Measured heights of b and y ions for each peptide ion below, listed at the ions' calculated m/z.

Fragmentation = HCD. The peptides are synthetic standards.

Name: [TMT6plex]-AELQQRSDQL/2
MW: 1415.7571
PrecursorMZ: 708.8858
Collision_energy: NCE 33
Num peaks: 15
260.160 2 y2
301.207 6 b1
430.250 10 b2
478.280 7 b6++
521.796 2 b7++
543.334 9 b3
579.309 100 b8++
618.321 2 y5
643.339 13 b9++
671.393 9 b4
746.379 2 y6
799.451 4 b5
874.438 3 y7
987.522 5 y8
1116.564 5 y9

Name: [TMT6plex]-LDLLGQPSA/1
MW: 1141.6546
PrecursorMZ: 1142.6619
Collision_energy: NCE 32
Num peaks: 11
177.087 3 y2
274.140 12 y3
343.254 15 b1
402.198 1 y4
458.281 86 b2
571.365 65 b3
684.449 61 b4
741.471 50 b5
869.529 100 b6
966.582 2 b7
1053.614 3 b8

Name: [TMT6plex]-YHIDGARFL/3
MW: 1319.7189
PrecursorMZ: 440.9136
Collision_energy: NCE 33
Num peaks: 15
132.102 2 y1
265.650 41 b2++
279.170 3 y2
322.192 3 b3++
379.705 22 b4++
393.234 67 b1
408.216 5 b5++
443.735 2 b6++
464.754 3 y8++
506.309 3 y4
521.785 1 b7++
530.292 100 b2
563.330 58 y5
678.357 63 y6
791.441 9 y7

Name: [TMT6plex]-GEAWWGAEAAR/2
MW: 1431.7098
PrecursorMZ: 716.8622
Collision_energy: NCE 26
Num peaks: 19
175.119 100 y1
246.156 6 y2
287.192 20 b1
317.193 93 y3
416.234 74 b2
446.236 4 y4
487.271 52 b3
574.294 44 y6
673.351 86 b4
760.374 61 y7
859.430 54 b5
916.451 32 b6
946.453 36 y8
987.489 36 b7
1017.490 69 y9
1116.531 88 b8
1146.533 10 y10
1187.568 34 b9
1258.605 57 b10

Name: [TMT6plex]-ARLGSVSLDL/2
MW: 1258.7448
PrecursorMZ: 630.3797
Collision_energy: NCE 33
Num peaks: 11
132.102 2 y1
247.129 9 y2
357.727 2 b5++
407.261 3 b6++
450.777 11 b7++
507.319 14 b8++
564.832 100 b9++
813.514 2 b6
900.546 3 b7
1013.630 2 b8
1128.657 1 b9

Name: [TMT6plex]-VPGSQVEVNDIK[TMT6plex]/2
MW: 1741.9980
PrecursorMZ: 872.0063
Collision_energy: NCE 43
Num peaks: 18
329.239 100 b1
376.276 59 y1
426.291 2 b2
483.313 4 b3
489.360 68 y2
570.345 3 b4
604.387 11 y3
698.403 8 b5
718.430 16 y4
797.472 3 b6
817.498 10 y5
946.541 8 y6
1025.583 1 b8
1045.609 4 y7
1254.653 2 b10
1260.700 1 y9
1317.721 1 y10
1414.774 7 y11

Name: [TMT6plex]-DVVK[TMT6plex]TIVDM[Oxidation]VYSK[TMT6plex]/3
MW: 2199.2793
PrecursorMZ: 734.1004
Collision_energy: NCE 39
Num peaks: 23
345.197 21 b1
376.276 27 y1
444.266 11 b2
450.800 13 b4++
463.308 26 y2
501.323 36 b5++
543.334 10 b3
557.865 45 b6++
607.400 30 b7++
626.371 36 y3
664.913 100 b8++
725.440 14 y4
738.431 11 b9++
787.965 5 b10++
869.497 1 b11++
872.475 4 y5
879.018 1 y11++
900.592 2 b4
928.552 1 y12++
987.502 2 y6
1001.640 2 b5
1114.724 2 b6
1213.792 1 b7

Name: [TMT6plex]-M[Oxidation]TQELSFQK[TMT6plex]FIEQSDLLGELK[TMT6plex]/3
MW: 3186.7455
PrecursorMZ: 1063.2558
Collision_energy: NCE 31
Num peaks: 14
376.276 50 y1
489.360 50 y2
675.424 100 y4
784.431 50 b9++
788.508 50 y5
857.966 50 b10++
901.592 100 y6
914.508 50 b11++
979.029 50 b12++
1103.651 50 y8
1144.088 100 b15++
1257.172 50 b17++
1360.752 50 y10
1406.746 50 b20++

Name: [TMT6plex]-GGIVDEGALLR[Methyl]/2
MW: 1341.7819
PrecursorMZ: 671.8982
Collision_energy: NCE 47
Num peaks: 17
189.135 100 y1
272.184 8 y5++
287.192 16 b1
302.219 5 y2
344.213 44 b2
415.303 3 y3
457.297 53 b3
543.361 19 y5
556.366 28 b4
671.393 58 b5
672.404 50 y6
787.431 3 y7
800.435 13 b6
857.457 34 b7
886.499 2 y8
928.494 19 b8
1041.578 2 b9

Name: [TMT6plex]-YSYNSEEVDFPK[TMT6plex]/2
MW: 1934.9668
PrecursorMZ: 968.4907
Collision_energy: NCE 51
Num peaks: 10
376.276 48 y1
393.234 100 b1
473.328 50 y2
480.266 76 b2
620.397 5 y3
643.329 20 b3
757.372 28 b4
844.404 11 b5
973.446 6 b6
1102.489 2 b7

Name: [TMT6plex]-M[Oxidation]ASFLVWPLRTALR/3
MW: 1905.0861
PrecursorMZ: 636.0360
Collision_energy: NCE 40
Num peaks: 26
175.119 100 y1
288.203 4 y2
308.698 3 y5++
359.240 7 y3
365.240 1 y6++
377.206 4 b1
413.767 20 y7++
448.243 3 b2
460.288 15 y4
506.806 12 y8++
535.275 8 b3
556.340 8 y9++
612.882 5 y10++
616.389 1 y5
682.343 24 b4
686.417 20 y11++
729.473 3 y6
729.933 19 y12++
765.451 67 y13++
795.427 23 b5
826.526 21 y7
866.495 4 b13++
894.496 9 b6
1012.605 12 y8
1111.673 5 y9
1224.758 3 y10

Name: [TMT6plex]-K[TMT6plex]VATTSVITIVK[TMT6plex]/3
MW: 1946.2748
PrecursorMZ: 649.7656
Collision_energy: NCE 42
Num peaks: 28
294.218 6 b1++
294.718 2 y3++
343.752 10 b2++
376.276 66 y1
379.270 20 b3++
429.794 23 b4++
475.344 67 y2
480.318 41 b5++
523.834 100 b6++
573.368 40 b7++
587.428 13 b1
588.428 31 y3
629.910 13 b8++
680.434 6 b9++
680.934 3 y11++
686.497 6 b2
689.476 45 y4
757.534 7 b3
786.510 1 b11++
802.560 20 y5
858.581 5 b4
901.628 3 y6
959.629 6 b5
988.660 3 y7
1046.661 12 b6
1145.729 4 b7
1258.813 2 b8
1360.861 1 y11

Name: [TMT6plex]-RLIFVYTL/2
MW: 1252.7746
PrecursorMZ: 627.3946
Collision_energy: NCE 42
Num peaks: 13
132.102 24 y1
233.150 53 y2
380.258 100 b4++
386.271 27 b1
396.213 1 y3
429.792 60 b5++
499.355 12 b2
511.323 22 b6++
561.847 3 b7++
612.439 23 b3
759.508 65 b4
858.576 32 b5
1021.640 5 b6

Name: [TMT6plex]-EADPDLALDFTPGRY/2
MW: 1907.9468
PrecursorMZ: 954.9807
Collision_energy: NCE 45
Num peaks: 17
182.081 2 y1
338.182 5 y2
359.213 70 b1
395.204 7 y3
430.250 31 b2
492.257 23 y4
545.277 100 b3
593.304 3 y5
642.330 2 b4
740.373 22 y6
757.357 45 b5
855.400 2 y7
870.441 7 b6
941.478 6 b7
1152.605 4 y10
1169.589 1 b9
1364.684 3 y12